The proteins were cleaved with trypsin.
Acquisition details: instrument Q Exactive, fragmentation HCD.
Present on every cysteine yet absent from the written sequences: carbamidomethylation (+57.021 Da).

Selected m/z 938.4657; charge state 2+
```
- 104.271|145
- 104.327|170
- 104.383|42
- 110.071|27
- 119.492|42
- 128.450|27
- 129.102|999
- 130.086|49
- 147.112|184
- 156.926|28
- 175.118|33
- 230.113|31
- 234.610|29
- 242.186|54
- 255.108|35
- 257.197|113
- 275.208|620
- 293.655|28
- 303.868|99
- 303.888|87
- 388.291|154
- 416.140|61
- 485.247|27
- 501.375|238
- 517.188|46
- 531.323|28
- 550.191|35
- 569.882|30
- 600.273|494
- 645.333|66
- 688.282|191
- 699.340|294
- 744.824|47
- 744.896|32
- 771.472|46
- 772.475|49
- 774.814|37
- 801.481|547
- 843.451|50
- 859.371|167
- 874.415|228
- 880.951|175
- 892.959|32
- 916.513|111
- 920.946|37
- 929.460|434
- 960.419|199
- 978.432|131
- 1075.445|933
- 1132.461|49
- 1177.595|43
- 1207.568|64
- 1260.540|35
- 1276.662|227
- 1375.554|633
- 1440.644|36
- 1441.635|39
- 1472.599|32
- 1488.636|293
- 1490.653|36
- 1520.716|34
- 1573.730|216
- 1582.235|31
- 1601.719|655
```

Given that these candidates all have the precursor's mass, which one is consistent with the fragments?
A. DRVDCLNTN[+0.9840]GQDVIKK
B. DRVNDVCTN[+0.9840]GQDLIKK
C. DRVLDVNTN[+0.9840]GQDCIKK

B; DRVNDVCTN[+0.9840]GQDLIKK.

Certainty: almost certain, 99%
Annotation:
147.112 → y_1
275.208 → y_2
388.291 → y_3
501.375 → y_4
801.481 → y_7
916.513 → y_8
1177.595 → y_10
1276.662 → y_11
880.951 → y_15^2+
485.247 → b_4
600.273 → b_5
699.340 → b_6
859.371 → b_7
960.419 → b_8
1075.445 → b_9
1132.461 → b_10
1375.554 → b_12
688.282 → b_12^2+
1488.636 → b_13
744.824 → b_13^2+
1601.719 → b_14
129.102 → y_1-H2O
130.086 → y_1-NH3
257.197 → y_2-H2O
255.108 → b_2-NH3
1573.730 → a_14
929.460 → parent-H2O^2+
242.186 → int IK
416.140 → int N[+0.9840]GQD